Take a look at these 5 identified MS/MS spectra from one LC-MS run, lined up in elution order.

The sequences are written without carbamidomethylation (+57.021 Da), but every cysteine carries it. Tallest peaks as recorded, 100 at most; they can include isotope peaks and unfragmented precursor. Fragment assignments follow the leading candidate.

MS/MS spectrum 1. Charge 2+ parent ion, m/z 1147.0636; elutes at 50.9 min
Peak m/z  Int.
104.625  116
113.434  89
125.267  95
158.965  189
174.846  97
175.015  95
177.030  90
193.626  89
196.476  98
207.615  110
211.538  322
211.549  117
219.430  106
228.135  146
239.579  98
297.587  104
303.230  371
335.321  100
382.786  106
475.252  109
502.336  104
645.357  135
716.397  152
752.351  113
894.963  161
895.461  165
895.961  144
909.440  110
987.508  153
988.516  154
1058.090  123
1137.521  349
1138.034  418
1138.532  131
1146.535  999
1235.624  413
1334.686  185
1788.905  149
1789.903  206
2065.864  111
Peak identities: 1235.624 y12 | 1789.903 y17 isotope | 1334.686 y13 | 895.461 y17²⁺ isotope | 894.963 y17²⁺ | 988.516 y10 isotope | 987.508 y10 | 716.397 y7 | 1788.905 y17 | 228.135 b2 | 895.961 y17²⁺ 2nd isotope | 645.357 y6 | 475.252 y4
Candidate peptides:
1) VQM(ox)EPQTQVTFGDVAGIEQAK selected as M+1 (very likely)
Modified residues: oxidation on M3
Calculated monoisotopic mass: 2291.1104 Da
Precursor neutral mass: 2292.113 Da (M+1 peak)

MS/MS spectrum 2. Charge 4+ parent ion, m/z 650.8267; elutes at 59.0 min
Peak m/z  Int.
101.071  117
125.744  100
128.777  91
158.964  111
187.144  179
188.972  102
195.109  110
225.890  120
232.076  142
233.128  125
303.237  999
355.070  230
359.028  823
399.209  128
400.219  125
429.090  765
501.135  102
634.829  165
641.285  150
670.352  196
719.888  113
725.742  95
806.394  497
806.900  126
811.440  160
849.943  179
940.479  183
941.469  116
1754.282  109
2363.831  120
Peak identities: 670.352 y13²⁺ | 940.479 y8 | 849.943 y16²⁺ | 634.829 y12²⁺ | 811.440 y7 | 399.209 y3 | 101.071 imm. Q | 719.888 y14²⁺
Candidate peptides:
1) DGDNVTIGQPYVAGATVEGEILSHR selected as M+2 (very likely)
Modified residues: none
Calculated monoisotopic mass: 2597.2722 Da
Precursor neutral mass: 2599.278 Da (M+2 peak)

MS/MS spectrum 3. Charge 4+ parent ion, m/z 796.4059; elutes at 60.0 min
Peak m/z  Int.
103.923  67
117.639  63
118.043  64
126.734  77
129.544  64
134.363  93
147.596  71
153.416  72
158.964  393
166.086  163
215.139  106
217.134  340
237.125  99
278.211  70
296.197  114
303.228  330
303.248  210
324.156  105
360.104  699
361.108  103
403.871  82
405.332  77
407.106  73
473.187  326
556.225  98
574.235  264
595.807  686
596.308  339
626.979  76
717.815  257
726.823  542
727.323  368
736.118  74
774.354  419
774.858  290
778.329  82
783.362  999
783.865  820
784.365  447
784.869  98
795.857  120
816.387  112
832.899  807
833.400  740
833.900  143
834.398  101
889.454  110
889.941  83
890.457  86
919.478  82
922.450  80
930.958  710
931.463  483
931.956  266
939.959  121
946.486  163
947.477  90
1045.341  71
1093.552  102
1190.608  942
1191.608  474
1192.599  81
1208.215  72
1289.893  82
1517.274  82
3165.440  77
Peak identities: 783.362 b14²⁺ | 1190.608 y11 | 783.865 b14²⁺ isotope | 832.899 b15²⁺ | 833.400 b15²⁺ isotope | 930.958 b17-H2O²⁺ | 595.807 y11²⁺ | 726.823 b13²⁺ | 931.463 b17-H2O²⁺ isotope | 1191.608 y11 isotope | 784.365 b14²⁺ 2nd isotope | 774.354 b14-H2O²⁺ | 727.323 b13²⁺ isotope | 596.308 y11²⁺ isotope | 774.858 b14-H2O²⁺ isotope | 931.956 b17-H2O²⁺ 2nd isotope | 717.815 b13-H2O²⁺ | 946.486 y9 | 833.900 b15²⁺ 2nd isotope | 939.959 b17²⁺ | 215.139 int. TL | 1093.552 y10 | 834.398 b15²⁺ 3rd isotope | 784.869 b14²⁺ 3rd isotope | 626.979 b17³⁺
Candidate peptides:
1) DLNGHTDRPSEETLVITIPFGSGQELVEK selected as M+1 (very likely)
Modified residues: none
Calculated monoisotopic mass: 3180.5939 Da
Precursor neutral mass: 3181.594 Da (M+1 peak)

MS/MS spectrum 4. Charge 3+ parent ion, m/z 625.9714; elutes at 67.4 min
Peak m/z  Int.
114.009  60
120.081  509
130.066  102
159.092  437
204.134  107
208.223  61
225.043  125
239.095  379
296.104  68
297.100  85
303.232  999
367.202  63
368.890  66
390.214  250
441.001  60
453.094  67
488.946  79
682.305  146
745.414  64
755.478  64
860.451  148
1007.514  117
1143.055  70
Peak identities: 120.081 imm. F | 159.092 imm. W | 390.214 y3 | 860.451 y7 | 682.305 b6 | 1007.514 y8 | 204.134 y2
Candidate peptides:
1) KDEPPDWFDLEIWGK selected as M+1 (very likely)
Modified residues: none
Calculated monoisotopic mass: 1873.8887 Da
Precursor neutral mass: 1874.892 Da (M+1 peak)

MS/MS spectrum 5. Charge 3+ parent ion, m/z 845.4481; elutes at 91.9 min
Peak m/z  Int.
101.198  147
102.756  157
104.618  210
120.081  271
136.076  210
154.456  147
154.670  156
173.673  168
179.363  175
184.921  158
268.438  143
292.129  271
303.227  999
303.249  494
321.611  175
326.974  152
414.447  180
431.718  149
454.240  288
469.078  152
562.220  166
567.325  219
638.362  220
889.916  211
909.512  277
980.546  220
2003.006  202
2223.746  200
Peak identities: 454.240 y5 | 909.512 y10 | 120.081 imm. F | 292.129 b2 | 638.362 y7 | 980.546 y11 | 567.325 y6 | 136.076 imm. Y
Candidate peptides:
1) YQASAQPFLVFGMLATGLALGHAGI selected as M+1 (very likely)
Modified residues: none
Calculated monoisotopic mass: 2532.3199 Da
Precursor neutral mass: 2533.322 Da (M+1 peak)

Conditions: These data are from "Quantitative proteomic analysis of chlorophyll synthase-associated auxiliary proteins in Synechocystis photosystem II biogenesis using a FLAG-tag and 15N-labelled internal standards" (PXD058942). The biological material was derived from Synechocystis sp. PCC 6803. The study examines how chlorophyll synthase (ChlG) associates with Ycf39 and the high-light-inducible proteins HliC and HliD during photosystem II biogenesis in Synechocystis. FLAG-tagged ChlG complexes were pulled down from thylakoid membranes and quantified by mass spectrometry against 15N-labelled artificial protein standards. The deposited runs are two replicate pulldowns from the HliC knock-out strain after a shift to high light. Sample details: strain: FLAG-ChlG/ΔchlG/ΔhliC; genotype: FLAG-tagged ChlG, chlG deletion, hliC knockout; material: thylakoid membranes; treatment: high light (300 µmol photons m-2 s-1); time: 2 h high light; medium: BG11; extract: anti-FLAG pulldown of FLAG-ChlG complexes. Proteolytic enzyme: trypsin. Note that the instrument was Q Exactive HF.